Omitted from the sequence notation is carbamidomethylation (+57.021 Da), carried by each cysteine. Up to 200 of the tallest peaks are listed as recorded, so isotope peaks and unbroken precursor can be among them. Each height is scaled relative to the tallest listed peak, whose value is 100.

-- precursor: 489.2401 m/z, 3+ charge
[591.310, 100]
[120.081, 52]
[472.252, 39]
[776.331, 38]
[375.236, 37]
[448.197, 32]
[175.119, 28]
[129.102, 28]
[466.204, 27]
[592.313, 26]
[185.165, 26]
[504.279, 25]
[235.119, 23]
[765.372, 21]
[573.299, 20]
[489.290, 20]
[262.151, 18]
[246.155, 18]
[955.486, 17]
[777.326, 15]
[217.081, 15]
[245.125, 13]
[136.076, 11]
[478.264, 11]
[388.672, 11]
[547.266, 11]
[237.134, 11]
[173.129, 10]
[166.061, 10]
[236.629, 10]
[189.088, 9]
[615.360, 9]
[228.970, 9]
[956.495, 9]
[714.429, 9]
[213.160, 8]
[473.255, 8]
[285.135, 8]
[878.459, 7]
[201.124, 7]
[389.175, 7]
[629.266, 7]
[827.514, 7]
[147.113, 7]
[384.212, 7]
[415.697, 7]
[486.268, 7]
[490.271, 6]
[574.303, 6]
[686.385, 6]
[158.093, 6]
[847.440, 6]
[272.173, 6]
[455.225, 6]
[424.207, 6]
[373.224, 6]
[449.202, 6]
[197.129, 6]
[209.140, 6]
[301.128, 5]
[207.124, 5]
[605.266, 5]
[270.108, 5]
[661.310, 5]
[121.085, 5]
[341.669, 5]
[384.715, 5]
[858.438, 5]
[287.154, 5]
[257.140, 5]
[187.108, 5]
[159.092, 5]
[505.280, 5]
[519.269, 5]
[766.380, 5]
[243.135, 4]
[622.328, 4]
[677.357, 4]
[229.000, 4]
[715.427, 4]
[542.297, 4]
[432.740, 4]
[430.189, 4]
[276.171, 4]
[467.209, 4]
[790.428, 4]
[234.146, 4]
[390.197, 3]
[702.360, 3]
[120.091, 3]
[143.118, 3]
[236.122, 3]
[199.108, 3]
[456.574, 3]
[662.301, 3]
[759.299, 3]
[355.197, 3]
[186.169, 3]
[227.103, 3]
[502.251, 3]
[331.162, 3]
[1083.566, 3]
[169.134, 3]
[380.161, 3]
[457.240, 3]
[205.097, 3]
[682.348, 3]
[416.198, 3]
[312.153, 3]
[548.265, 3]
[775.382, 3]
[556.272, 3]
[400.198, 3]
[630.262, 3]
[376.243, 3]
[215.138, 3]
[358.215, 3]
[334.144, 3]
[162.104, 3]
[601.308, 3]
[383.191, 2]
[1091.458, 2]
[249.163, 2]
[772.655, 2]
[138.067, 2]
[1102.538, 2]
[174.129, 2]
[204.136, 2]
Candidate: FYHVNDVSEISR, 99%
Formula: C65H96N18O21
Theoretical neutral mass: 1464.6997 Da
Mass error: -0.9 ppm
Matched intensity: 52%
Backbone bonds with an ion: 9 of 11
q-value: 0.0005
Neutral mass: 1464.698 Da
Peak annotations: 120.081: imm F; 121.085: imm F isotope; 136.076: imm Y; 158.093: y1-NH3; 173.129: int(IS-CO); 175.119: y1; 187.108: int(VS); 189.088: int(SE-CO); 201.124: int(IS); 209.140: int(HV-CO); 215.138: int(EI-CO); 217.081: int(SE); 237.134: int(HV); 243.135: int(EI); 245.125: y2-NH3; 262.151: y2; 287.154: y5-H2O++; 301.128: int(YH); 331.162: b5++; 375.236: y3; 376.243: y3 isotope; 380.161: b6-NH3++; 388.672: b6++; 389.175: b6++ isotope; 400.198: int(YHV); 430.189: b3-H2O; 448.197: b3; 449.202: b3 isotope; 466.204: int(HVND); 467.209: int(HVND) isotope; 486.268: y4-H2O; 504.279: y4; 505.280: y4 isotope; 519.269: a4; 547.266: b4; 548.265: b4 isotope; 573.299: y5-H2O; 574.303: y5-H2O isotope; 591.310: y5; 592.313: y5 isotope; 661.310: b5; 776.331: b6

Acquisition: Sample conditions: organism: Metallosphaera javensis; material: whole cells; treatment: none (host monoculture). The digestion used trypsin. Fragmentation was carried out by HCD, with Orbitrap Exploris 480 as the instrument.